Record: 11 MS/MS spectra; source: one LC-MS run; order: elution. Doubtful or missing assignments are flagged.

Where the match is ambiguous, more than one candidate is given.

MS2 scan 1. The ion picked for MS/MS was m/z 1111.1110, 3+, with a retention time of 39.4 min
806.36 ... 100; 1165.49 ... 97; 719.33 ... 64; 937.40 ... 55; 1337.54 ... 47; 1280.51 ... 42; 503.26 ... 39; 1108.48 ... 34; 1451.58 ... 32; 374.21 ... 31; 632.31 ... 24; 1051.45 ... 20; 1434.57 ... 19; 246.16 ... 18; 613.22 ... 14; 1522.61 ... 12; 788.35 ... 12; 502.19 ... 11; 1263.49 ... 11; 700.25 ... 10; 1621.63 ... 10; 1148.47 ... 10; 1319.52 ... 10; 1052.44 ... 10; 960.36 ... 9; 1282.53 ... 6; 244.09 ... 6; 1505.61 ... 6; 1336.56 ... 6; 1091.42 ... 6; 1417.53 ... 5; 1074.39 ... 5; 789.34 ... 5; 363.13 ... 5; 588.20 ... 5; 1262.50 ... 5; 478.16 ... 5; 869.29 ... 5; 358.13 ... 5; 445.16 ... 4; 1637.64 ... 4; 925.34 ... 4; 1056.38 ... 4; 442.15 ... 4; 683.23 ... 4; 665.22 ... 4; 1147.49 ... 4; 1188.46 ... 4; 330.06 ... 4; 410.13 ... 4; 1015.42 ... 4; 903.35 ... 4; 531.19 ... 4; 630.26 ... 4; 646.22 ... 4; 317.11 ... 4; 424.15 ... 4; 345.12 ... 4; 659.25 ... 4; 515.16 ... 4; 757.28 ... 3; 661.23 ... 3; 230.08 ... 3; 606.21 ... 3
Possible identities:
#1 NASNDQSGEGMLGAGTGM(ox)DANGN(deam)GGNMSSEEQAR, 0.85
#2 NASNDQSGEGM(ox)LGAGTGMDANGN(deam)GGNMSSEEQAR, 0.05
Assigned peaks (top candidate):
806.36 ... 100 "y7"; 1165.49 ... 97 "y11"; 719.33 ... 64 "y6"; 937.40 ... 55 "y8"; 1337.54 ... 47 "y13"; 1280.51 ... 42 "y12"; 503.26 ... 39 "y4"; 1108.48 ... 34 "y10"; 1451.58 ... 32 "y14"; 374.21 ... 31 "y3"; 632.31 ... 24 "y5"; 1051.45 ... 20 "y9"; 1434.57 ... 19 "y14-NH3"; 246.16 ... 18 "y2"; 613.22 ... 14 "b6-NH3"; 1522.61 ... 12 "y15"; 788.35 ... 12 "y7-H2O"; 502.19 ... 11 "b5"; 1263.49 ... 11 "y12-NH3"; 700.25 ... 10 "b7-NH3"; 1621.63 ... 10 "unknown"; 1148.47 ... 10 "y11-NH3"; 1319.52 ... 10 "y13-H2O"; 1052.44 ... 10 "unknown"; 960.36 ... 9 "b10"; 1282.53 ... 6 "unknown"; 244.09 ... 6 "internal DQ"; 1505.61 ... 6 "y15-NH3"; 1336.56 ... 6 "unknown"; 1091.42 ... 6 "b11"; 1417.53 ... 5 "unknown"; 1074.39 ... 5 "b11-NH3"; 789.34 ... 5 "y7-NH3"; 363.13 ... 5 "internal GTGM(ox)"; 588.20 ... 5 "unknown"; 1262.50 ... 5 "y12-H2O"; 478.16 ... 5 "unknown"; 869.29 ... 5 "unknown"; 358.13 ... 5 "internal NDQ"; 445.16 ... 4 "unknown"; 1637.64 ... 4 "y16"; 925.34 ... 4 "unknown"; 1056.38 ... 4 "unknown"; 442.15 ... 4 "unknown"; 683.23 ... 4 "unknown"; 665.22 ... 4 "unknown"; 1147.49 ... 4 "y11-H2O"; 1188.46 ... 4 "unknown"; 330.06 ... 4 "unknown"; 410.13 ... 4 "unknown"; 1015.42 ... 4 "unknown"; 903.35 ... 4 "b9"; 531.19 ... 4 "unknown"; 630.26 ... 4 "b6"; 646.22 ... 4 "unknown"; 317.11 ... 4 "internal SND"; 424.15 ... 4 "unknown"; 345.12 ... 4 "unknown"; 659.25 ... 4 "unknown"; 515.16 ... 4 "unknown"; 757.28 ... 3 "b8-NH3"; 661.23 ... 3 "unknown"; 230.08 ... 3 "internal ND"; 606.21 ... 3 "unknown"

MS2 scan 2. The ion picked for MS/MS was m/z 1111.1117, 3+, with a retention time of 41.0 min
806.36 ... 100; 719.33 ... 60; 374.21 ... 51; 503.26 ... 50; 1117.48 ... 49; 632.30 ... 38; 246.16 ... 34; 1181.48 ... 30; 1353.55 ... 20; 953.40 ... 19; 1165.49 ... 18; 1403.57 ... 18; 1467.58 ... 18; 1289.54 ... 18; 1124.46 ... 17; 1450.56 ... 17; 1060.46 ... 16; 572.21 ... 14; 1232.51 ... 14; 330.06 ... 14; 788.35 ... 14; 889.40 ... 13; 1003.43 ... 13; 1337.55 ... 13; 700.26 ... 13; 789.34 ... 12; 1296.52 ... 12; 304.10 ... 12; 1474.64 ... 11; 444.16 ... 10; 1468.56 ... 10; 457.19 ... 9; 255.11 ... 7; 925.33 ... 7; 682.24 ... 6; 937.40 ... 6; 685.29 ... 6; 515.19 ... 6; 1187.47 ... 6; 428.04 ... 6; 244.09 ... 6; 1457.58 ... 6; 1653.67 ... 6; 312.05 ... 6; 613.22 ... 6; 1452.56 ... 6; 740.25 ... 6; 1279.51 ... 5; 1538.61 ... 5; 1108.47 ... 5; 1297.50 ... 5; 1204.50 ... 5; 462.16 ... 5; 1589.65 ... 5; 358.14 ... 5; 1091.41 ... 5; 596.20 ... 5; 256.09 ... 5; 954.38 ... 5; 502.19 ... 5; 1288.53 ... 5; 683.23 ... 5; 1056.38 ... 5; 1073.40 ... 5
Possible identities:
#1 NASNDQSGEGMLGAGTGMDANGN(deam)GGNM(ox)SSEEQAR, 0.98
Assigned peaks:
806.36 ... 100 "y7"; 719.33 ... 60 "y6"; 374.21 ... 51 "y3"; 503.26 ... 50 "y4"; 1117.48 ... 49 "y11-CH4SO"; 632.30 ... 38 "y5"; 246.16 ... 34 "y2"; 1181.48 ... 30 "y11"; 1353.55 ... 20 "y13"; 953.40 ... 19 "y8"; 1165.49 ... 18 "unknown"; 1403.57 ... 18 "unknown"; 1467.58 ... 18 "y14"; 1289.54 ... 18 "y13-CH4SO"; 1124.46 ... 17 "y10"; 1450.56 ... 17 "y14-NH3"; 1060.46 ... 16 "unknown"; 572.21 ... 14 "unknown"; 1232.51 ... 14 "y12-CH4SO"; 330.06 ... 14 "unknown"; 788.35 ... 14 "y7-H2O"; 889.40 ... 13 "y8-CH4SO"; 1003.43 ... 13 "unknown"; 1337.55 ... 13 "unknown"; 700.26 ... 13 "b7-NH3"; 789.34 ... 12 "y7-NH3"; 1296.52 ... 12 "y12"; 304.10 ... 12 "internal GMD"; 1474.64 ... 11 "unknown"; 444.16 ... 10 "unknown"; 1468.56 ... 10 "unknown"; 457.19 ... 9 "unknown"; 255.11 ... 7 "b3-H2O"; 925.33 ... 7 "unknown"; 682.24 ... 6 "unknown"; 937.40 ... 6 "unknown"; 685.29 ... 6 "unknown"; 515.19 ... 6 "unknown"; 1187.47 ... 6 "b12-NH3"; 428.04 ... 6 "unknown"; 244.09 ... 6 "internal DQ"; 1457.58 ... 6 "unknown"; 1653.67 ... 6 "unknown"; 312.05 ... 6 "unknown"; 613.22 ... 6 "b6-NH3"; 1452.56 ... 6 "unknown"; 740.25 ... 6 "unknown"; 1279.51 ... 5 "y26^2"; 1538.61 ... 5 "y15"; 1108.47 ... 5 "unknown"; 1297.50 ... 5 "unknown"; 1204.50 ... 5 "b12"; 462.16 ... 5 "unknown"; 1589.65 ... 5 "y16-CH4SO"; 358.14 ... 5 "internal NDQ"; 1091.41 ... 5 "b11"; 596.20 ... 5 "unknown"; 256.09 ... 5 "b3-NH3"; 954.38 ... 5 "unknown"; 502.19 ... 5 "b5"; 1288.53 ... 5 "unknown"; 683.23 ... 5 "unknown"; 1056.38 ... 5 "unknown"; 1073.40 ... 5 "b11-H2O"

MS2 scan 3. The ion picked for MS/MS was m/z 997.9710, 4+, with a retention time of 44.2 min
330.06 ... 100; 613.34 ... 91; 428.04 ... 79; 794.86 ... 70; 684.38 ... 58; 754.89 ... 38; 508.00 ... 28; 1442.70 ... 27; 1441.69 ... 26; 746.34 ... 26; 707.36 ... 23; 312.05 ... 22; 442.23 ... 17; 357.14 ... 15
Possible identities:
#1 GSDPIPGAEQYGRPQASAQPQYTPPPQQNY(ph)APQAAAR with an M+1 precursor, 0.45
#2 GSDPIPGAEQY(ph)GRPQASAQPQYTPPPQQNYAPQAAAR with an M+1 precursor, 0.05
#3 another sequence or form, 0.50
Assigned peaks (top candidate):
330.06 ... 100 "unknown"; 613.34 ... 91 "y6"; 428.04 ... 79 "unknown"; 794.86 ... 70 "y14^2"; 684.38 ... 58 "y7"; 754.89 ... 38 "unknown"; 508.00 ... 28 "unknown"; 1442.70 ... 27 "unknown"; 1441.69 ... 26 "unknown"; 746.34 ... 26 "y13^2"; 707.36 ... 23 "unknown"; 312.05 ... 22 "unknown"; 442.23 ... 17 "unknown"; 357.14 ... 15 "b4"

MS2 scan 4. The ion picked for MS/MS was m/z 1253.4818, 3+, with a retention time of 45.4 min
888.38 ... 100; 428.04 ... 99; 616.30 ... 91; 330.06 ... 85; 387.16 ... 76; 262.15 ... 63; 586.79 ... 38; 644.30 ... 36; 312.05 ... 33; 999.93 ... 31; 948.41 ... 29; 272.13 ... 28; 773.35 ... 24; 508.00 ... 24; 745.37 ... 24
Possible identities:
#1 RDDTWVDEGEY(ph)EDDEEEYDDEEAARPQESR with an M+1 precursor, 0.55
#2 RDDTWVDEGEYEDDEEEY(ph)DDEEAARPQESR with an M+1 precursor, 0.35
Assigned peaks (top candidate):
888.38 ... 100 "b7"; 428.04 ... 99 "unknown"; 616.30 ... 91 "y5"; 330.06 ... 85 "unknown"; 387.16 ... 76 "b3"; 262.15 ... 63 "y2"; 586.79 ... 38 "y10^2"; 644.30 ... 36 "y11^2"; 312.05 ... 33 "unknown"; 999.93 ... 31 "unknown"; 948.41 ... 29 "unknown"; 272.13 ... 28 "b2"; 773.35 ... 24 "b6"; 508.00 ... 24 "unknown"; 745.37 ... 24 "unknown"

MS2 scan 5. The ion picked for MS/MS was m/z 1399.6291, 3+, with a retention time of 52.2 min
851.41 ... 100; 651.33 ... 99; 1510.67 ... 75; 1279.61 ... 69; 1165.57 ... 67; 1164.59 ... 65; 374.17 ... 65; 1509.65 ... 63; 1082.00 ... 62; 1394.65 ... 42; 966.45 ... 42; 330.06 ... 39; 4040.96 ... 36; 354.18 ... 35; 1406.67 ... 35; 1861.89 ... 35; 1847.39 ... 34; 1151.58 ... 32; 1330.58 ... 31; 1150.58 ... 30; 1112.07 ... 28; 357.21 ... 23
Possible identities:
#1 LMEIAQQQHAQQQAGS(ph)ADAQASNAKDDDVVDAEFEEVK with an M+2 precursor, 0.45
#2 LMEIAQQQHAQQQAGSADAQAS(ph)NAKDDDVVDAEFEEVK with an M+2 precursor, 0.40
#3 another sequence or form, 0.15
Assigned peaks (top candidate):
851.41 ... 100 "y7"; 651.33 ... 99 "y5"; 1510.67 ... 75 "y13 isotope"; 1279.61 ... 69 "y11"; 1165.57 ... 67 "unknown"; 1164.59 ... 65 "y10"; 374.17 ... 65 "b3"; 1509.65 ... 63 "y13"; 1082.00 ... 62 "y20-NH3^2"; 1394.65 ... 42 "y12"; 966.45 ... 42 "y8"; 330.06 ... 39 "unknown"; 4040.96 ... 36 "unknown"; 354.18 ... 35 "unknown"; 1406.67 ... 35 "b12"; 1861.89 ... 35 "unknown"; 1847.39 ... 34 "unknown"; 1151.58 ... 32 "b10 isotope"; 1330.58 ... 31 "unknown"; 1150.58 ... 30 "b10"; 1112.07 ... 28 "unknown"; 357.21 ... 23 "y3-H2O"

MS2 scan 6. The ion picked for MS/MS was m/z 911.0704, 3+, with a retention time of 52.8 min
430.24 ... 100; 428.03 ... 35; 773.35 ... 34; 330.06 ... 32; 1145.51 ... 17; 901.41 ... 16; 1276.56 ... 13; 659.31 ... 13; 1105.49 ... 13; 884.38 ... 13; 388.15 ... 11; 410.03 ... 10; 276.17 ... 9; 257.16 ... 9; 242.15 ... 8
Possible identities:
#1 LGWSQYHDTGFYGNGFQNNN(deam)GPTR, 0.90
Assigned peaks:
430.24 ... 100 "y4"; 428.03 ... 35 "unknown"; 773.35 ... 34 "y7"; 330.06 ... 32 "unknown"; 1145.51 ... 17 "b10"; 901.41 ... 16 "y8"; 1276.56 ... 13 "y12"; 659.31 ... 13 "y6"; 1105.49 ... 13 "y10"; 884.38 ... 13 "y8-NH3"; 388.15 ... 11 "unknown"; 410.03 ... 10 "unknown"; 276.17 ... 9 "y2"; 257.16 ... 9 "unknown"; 242.15 ... 8 "unknown"

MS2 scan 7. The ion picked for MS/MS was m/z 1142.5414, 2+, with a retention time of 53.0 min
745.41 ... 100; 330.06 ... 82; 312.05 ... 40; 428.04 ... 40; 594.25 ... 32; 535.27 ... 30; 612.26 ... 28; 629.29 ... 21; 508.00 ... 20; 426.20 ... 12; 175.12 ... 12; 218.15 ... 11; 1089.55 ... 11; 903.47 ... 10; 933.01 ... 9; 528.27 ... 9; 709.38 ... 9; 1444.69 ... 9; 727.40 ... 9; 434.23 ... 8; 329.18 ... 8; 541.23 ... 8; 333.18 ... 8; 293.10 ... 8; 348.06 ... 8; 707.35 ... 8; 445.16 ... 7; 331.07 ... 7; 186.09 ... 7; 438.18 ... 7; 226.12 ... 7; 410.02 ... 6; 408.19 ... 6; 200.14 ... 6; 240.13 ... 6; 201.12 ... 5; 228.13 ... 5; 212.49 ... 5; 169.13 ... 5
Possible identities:
#1 NADGSLAIVS(ph)TSNAGTPLTTDAK, 0.40
#2 NADGSLAIVSTS(ph)NAGTPLTTDAK, 0.30
#3 NADGSLAIVST(ph)SNAGTPLTTDAK, 0.15
#4 NADGSLAIVSTSNAGT(ph)PLTTDAK, 0.10
Assigned peaks (top candidate):
745.41 ... 100 "y7"; 330.06 ... 82 "unknown"; 312.05 ... 40 "unknown"; 428.04 ... 40 "unknown"; 594.25 ... 32 "unknown"; 535.27 ... 30 "y5"; 612.26 ... 28 "b7-NH3"; 629.29 ... 21 "b7"; 508.00 ... 20 "unknown"; 426.20 ... 12 "unknown"; 175.12 ... 12 "unknown"; 218.15 ... 11 "y2"; 1089.55 ... 11 "unknown"; 903.47 ... 10 "y9"; 933.01 ... 9 "unknown"; 528.27 ... 9 "internal PLTTD"; 709.38 ... 9 "unknown"; 1444.69 ... 9 "unknown"; 727.40 ... 9 "y7-H2O"; 434.23 ... 8 "y4"; 329.18 ... 8 "internal GSLA"; 541.23 ... 8 "b6-NH3"; 333.18 ... 8 "y3"; 293.10 ... 8 "unknown"; 348.06 ... 8 "unknown"; 707.35 ... 8 "unknown"; 445.16 ... 7 "b5"; 331.07 ... 7 "unknown"; 186.09 ... 7 "b2"; 438.18 ... 7 "unknown"; 226.12 ... 7 "unknown"; 410.02 ... 6 "unknown"; 408.19 ... 6 "unknown"; 200.14 ... 6 "y2-H2O"; 240.13 ... 6 "unknown"; 201.12 ... 5 "y2-NH3"; 228.13 ... 5 "unknown"; 212.49 ... 5 "unknown"; 169.13 ... 5 "unknown"

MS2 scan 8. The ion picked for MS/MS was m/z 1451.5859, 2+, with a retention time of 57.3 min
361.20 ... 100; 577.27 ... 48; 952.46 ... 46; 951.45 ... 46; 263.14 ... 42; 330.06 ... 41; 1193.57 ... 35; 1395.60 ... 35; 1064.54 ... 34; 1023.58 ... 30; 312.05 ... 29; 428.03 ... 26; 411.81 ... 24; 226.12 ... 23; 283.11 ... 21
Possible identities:
#1 LADNNDDDSPM(ox)DADSDELSSSISEWR with an M+2 precursor, 0.35
#2 LADNN(deam)DDDSPM(ox)DADSDELSSSISEWR with an M+1 precursor, 0.10
#3 LADN(deam)NDDDSPM(ox)DADSDELSSSISEWR with an M+1 precursor, 0.10
#4 another sequence or form, 0.45
Assigned peaks (top candidate):
361.20 ... 100 "y2"; 577.27 ... 48 "y4"; 952.46 ... 46 "y8 isotope"; 951.45 ... 46 "y8"; 263.14 ... 42 "unknown"; 330.06 ... 41 "unknown"; 1193.57 ... 35 "y10"; 1395.60 ... 35 "unknown"; 1064.54 ... 34 "y9"; 1023.58 ... 30 "unknown"; 312.05 ... 29 "unknown"; 428.03 ... 26 "unknown"; 411.81 ... 24 "unknown"; 226.12 ... 23 "unknown"; 283.11 ... 21 "unknown"

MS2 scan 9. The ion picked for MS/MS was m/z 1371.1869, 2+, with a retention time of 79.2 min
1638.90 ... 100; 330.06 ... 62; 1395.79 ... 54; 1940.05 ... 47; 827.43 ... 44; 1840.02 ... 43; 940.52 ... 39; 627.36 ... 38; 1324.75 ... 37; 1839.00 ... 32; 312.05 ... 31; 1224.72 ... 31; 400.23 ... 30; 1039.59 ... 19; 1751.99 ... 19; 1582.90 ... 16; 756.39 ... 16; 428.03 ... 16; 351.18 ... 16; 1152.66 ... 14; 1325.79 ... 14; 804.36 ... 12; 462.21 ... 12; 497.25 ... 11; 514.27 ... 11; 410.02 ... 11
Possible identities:
#1 N(deam)GSYPSGHTSIGWATALVLAEINPQR with an M+1 precursor, 0.85
#2 another sequence or form, 0.15
Assigned peaks:
1638.90 ... 100 "y15"; 330.06 ... 62 "unknown"; 1395.79 ... 54 "y13"; 1940.05 ... 47 "y18"; 827.43 ... 44 "y7"; 1840.02 ... 43 "y17 isotope"; 940.52 ... 39 "y8"; 627.36 ... 38 "y5"; 1324.75 ... 37 "y12"; 1839.00 ... 32 "y17"; 312.05 ... 31 "unknown"; 1224.72 ... 31 "unknown"; 400.23 ... 30 "y3"; 1039.59 ... 19 "y9"; 1751.99 ... 19 "y16"; 1582.90 ... 16 "unknown"; 756.39 ... 16 "y6"; 428.03 ... 16 "unknown"; 351.18 ... 16 "unknown"; 1152.66 ... 14 "y10"; 1325.79 ... 14 "unknown"; 804.36 ... 12 "unknown"; 462.21 ... 12 "unknown"; 497.25 ... 11 "y4-NH3"; 514.27 ... 11 "y4"; 410.02 ... 11 "unknown"

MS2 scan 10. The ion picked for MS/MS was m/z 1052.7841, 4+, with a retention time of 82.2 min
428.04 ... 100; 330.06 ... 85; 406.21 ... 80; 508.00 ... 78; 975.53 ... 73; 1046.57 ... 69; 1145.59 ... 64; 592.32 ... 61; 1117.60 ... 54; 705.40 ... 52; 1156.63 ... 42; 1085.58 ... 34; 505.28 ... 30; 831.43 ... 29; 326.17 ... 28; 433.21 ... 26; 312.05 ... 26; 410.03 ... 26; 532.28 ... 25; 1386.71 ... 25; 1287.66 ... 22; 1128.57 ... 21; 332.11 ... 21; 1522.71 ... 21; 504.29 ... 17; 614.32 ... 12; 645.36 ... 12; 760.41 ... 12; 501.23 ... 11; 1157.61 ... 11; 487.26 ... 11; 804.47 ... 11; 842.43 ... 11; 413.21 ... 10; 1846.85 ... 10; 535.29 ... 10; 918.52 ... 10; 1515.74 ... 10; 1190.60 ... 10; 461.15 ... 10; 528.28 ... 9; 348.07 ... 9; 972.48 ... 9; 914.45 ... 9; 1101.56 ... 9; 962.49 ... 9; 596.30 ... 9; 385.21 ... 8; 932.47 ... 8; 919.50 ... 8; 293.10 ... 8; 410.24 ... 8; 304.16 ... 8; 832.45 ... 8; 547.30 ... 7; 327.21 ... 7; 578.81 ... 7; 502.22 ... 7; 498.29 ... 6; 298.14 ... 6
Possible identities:
#1 FGVEVIADTNVPLDPNVHQAIAMVESEDVAAGNVLSVMQK with an M+1 precursor, 0.90
Assigned peaks:
428.04 ... 100 "unknown"; 330.06 ... 85 "unknown"; 406.21 ... 80 "y3"; 508.00 ... 78 "unknown"; 975.53 ... 73 "y9"; 1046.57 ... 69 "y10"; 1145.59 ... 64 "b11"; 592.32 ... 61 "y5"; 1117.60 ... 54 "y11"; 705.40 ... 52 "y6"; 1156.63 ... 42 "unknown"; 1085.58 ... 34 "unknown"; 505.28 ... 30 "y4"; 831.43 ... 29 "b8"; 326.17 ... 28 "internal PLD"; 433.21 ... 26 "b4"; 312.05 ... 26 "unknown"; 410.03 ... 26 "unknown"; 532.28 ... 25 "b5"; 1386.71 ... 25 "unknown"; 1287.66 ... 22 "unknown"; 1128.57 ... 21 "b11-NH3"; 332.11 ... 21 "internal SED"; 1522.71 ... 21 "unknown"; 504.29 ... 17 "unknown"; 614.32 ... 12 "unknown"; 645.36 ... 12 "b6"; 760.41 ... 12 "unknown"; 501.23 ... 11 "unknown"; 1157.61 ... 11 "unknown"; 487.26 ... 11 "unknown"; 804.47 ... 11 "y7"; 842.43 ... 11 "unknown"; 413.21 ... 10 "unknown"; 1846.85 ... 10 "unknown"; 535.29 ... 10 "unknown"; 918.52 ... 10 "y8"; 1515.74 ... 10 "unknown"; 1190.60 ... 10 "unknown"; 461.15 ... 10 "internal ESED"; 528.28 ... 9 "unknown"; 348.07 ... 9 "unknown"; 972.48 ... 9 "unknown"; 914.45 ... 9 "b9-H2O"; 1101.56 ... 9 "unknown"; 962.49 ... 9 "unknown"; 596.30 ... 9 "unknown"; 385.21 ... 8 "internal GVEV"; 932.47 ... 8 "b9"; 919.50 ... 8 "unknown"; 293.10 ... 8 "unknown"; 410.24 ... 8 "unknown"; 304.16 ... 8 "b3"; 832.45 ... 8 "unknown"; 547.30 ... 7 "unknown"; 327.21 ... 7 "unknown"; 578.81 ... 7 "unknown"; 502.22 ... 7 "unknown"; 498.29 ... 6 "unknown"; 298.14 ... 6 "unknown"

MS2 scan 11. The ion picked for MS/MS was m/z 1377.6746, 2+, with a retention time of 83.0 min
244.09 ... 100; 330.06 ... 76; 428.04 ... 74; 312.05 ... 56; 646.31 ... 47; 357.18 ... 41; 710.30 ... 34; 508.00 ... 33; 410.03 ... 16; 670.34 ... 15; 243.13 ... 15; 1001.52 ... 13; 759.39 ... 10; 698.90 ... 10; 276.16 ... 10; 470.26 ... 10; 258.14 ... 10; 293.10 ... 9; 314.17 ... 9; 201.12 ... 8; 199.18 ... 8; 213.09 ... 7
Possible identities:
#1 DQIIEAVSAMSVMDVVELISAM(ox)EEK with an M+1 precursor, 0.85
#2 another sequence or form, 0.15
Assigned peaks:
244.09 ... 100 "b2"; 330.06 ... 76 "unknown"; 428.04 ... 74 "unknown"; 312.05 ... 56 "unknown"; 646.31 ... 47 "y6-CH4SO"; 357.18 ... 41 "b3"; 710.30 ... 34 "y6"; 508.00 ... 33 "unknown"; 410.03 ... 16 "unknown"; 670.34 ... 15 "b6"; 243.13 ... 15 "unknown"; 1001.52 ... 13 "unknown"; 759.39 ... 10 "y7-CH4SO"; 698.90 ... 10 "unknown"; 276.16 ... 10 "y2"; 470.26 ... 10 "b4"; 258.14 ... 10 "y2-H2O"; 293.10 ... 9 "unknown"; 314.17 ... 9 "internal IEA"; 201.12 ... 8 "unknown"; 199.18 ... 8 "unknown"; 213.09 ... 7 "unknown"

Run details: Biological source: Klebsiella pneumoniae. Experimental condition: extract: phosphopeptide enrichment. The proteins had been digested by trypsin. The peptides were measured on TripleTOF 5600.